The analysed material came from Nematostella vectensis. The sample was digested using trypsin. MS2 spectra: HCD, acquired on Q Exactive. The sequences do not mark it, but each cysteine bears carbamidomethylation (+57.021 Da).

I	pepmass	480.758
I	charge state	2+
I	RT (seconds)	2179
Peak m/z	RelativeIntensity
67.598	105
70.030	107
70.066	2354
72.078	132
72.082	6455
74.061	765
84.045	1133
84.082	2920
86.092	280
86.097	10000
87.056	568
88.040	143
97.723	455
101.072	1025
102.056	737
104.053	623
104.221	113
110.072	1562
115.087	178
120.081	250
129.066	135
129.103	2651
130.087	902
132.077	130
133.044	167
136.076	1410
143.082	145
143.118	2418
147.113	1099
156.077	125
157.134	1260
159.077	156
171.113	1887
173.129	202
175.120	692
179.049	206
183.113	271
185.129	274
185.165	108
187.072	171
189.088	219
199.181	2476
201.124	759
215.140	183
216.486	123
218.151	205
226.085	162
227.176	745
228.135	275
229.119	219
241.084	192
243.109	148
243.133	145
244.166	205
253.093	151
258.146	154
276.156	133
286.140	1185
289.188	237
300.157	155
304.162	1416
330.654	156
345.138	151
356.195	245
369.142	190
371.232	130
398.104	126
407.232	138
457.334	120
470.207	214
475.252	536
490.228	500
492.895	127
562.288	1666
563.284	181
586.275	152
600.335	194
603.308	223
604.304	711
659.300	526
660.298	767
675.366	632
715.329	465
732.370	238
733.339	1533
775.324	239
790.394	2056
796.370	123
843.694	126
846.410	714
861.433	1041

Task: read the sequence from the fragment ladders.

The 2+ precursor at m/z 480.758 corresponds to a neutral mass of 959.501 Da.

y ladder, read from the C-terminal end, beginning with water plus a proton (19.018):
y1 147.113: +128.095 = K
y2 218.151: +71.038 = A
y3 289.188: +71.037 = A
y? 475.252: +186.064 = a gap consistent with W, or A + D, or E + G
y? 562.288: +87.036 = S
y? 675.366: +113.078 = L/I
y? 790.394: +115.028 = D
y? 861.433: +71.039 = A
Between the last y ion and the whole peptide (MH+): 99.08 = V

b-ion series, N-terminus onward, starting at 1.007 (a proton):
b2 171.113: +170.106 = a gap consistent with A + V, or G + L/I
b3 286.140: +115.027 = D

Partial sequence: VADLS(186.064 Da)AAK. L stands for leucine or isoleucine, which have the same mass.

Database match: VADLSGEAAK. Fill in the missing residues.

GE weighs 186.064, for the gap of 186.064.
Peptide mass: 959.492 Da (calculated).

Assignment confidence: 99%
Peak annotations: 72.082 [immonium V] | 84.045 [immonium E-H2O] | 84.082 [immonium K-NH3] | 86.097 [immonium L/I] | 88.040 [immonium D] | 102.056 [immonium E] | 115.087 [int(AA-CO)] | 129.103 [y1-H2O] | 130.087 [y1-NH3] | 143.082 [int(AA)] | 143.118 [a2] | 147.113 [y1] | 159.077 [int(AD-CO)] | 171.113 [b2] | 187.072 [int(AD)] | 201.124 [y2-NH3] | 218.151 [y2] | 229.119 [int(DL)] | 258.146 [a3] | 286.140 [b3] | 289.188 [y3] | 300.157 [int(ADL)] | 345.138 [int(SGEA)] | 475.252 [y5] | 562.288 [y6] | 675.366 [y7] | 790.394 [y8] | 861.433 [y9]